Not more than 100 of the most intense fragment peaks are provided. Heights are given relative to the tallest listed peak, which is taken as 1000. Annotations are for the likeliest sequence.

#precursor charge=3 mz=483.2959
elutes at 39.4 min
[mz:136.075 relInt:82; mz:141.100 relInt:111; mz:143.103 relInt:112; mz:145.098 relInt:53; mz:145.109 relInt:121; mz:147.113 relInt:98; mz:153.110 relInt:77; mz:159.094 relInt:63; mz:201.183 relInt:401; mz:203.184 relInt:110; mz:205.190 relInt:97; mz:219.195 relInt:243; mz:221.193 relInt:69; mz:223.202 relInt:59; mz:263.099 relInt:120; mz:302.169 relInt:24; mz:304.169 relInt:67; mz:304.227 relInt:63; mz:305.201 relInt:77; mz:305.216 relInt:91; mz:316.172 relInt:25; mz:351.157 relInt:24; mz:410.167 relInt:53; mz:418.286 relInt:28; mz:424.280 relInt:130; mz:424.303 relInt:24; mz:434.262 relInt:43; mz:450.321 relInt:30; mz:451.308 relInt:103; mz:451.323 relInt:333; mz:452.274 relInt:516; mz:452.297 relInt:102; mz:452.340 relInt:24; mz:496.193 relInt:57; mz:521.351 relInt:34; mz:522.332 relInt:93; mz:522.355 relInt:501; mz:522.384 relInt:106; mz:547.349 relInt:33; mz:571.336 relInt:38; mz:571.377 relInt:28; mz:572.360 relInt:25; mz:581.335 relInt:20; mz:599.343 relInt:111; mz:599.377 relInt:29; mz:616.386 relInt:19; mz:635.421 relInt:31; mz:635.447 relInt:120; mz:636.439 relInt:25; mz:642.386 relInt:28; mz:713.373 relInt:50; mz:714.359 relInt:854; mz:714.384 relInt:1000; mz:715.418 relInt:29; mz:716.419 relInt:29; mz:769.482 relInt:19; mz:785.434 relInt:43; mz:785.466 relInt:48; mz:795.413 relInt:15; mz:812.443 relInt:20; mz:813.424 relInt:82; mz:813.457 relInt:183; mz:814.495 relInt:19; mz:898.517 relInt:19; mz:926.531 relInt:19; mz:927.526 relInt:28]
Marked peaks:
451.323 y1
522.355 y2
635.447 y3
452.274 b1
599.343 b2
714.384 b3
813.457 b4
926.531 b5
581.335 b2-H2O
424.280 a1
305.216 cleaved tag
What it could be:
1. [iTRAQ8plex]-FFDVLAK[iTRAQ8plex], probability 99%
Calculated monoisotopic mass: 1446.8696 Da; Precursor mass error: -2.6 ppm; Bond coverage: 6 of 6; Order not shown by the fragments: none

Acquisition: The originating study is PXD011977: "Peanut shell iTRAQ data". organism=Arachis hypogaea. Conditions of this sample: run type: fraction series; material: shell; extract: high-pH reversed-phase peptide fraction; itraq channels: mixed treatment conditions. Digest: trypsin. The experiment used TripleTOF 5600 as its mass spectrometer.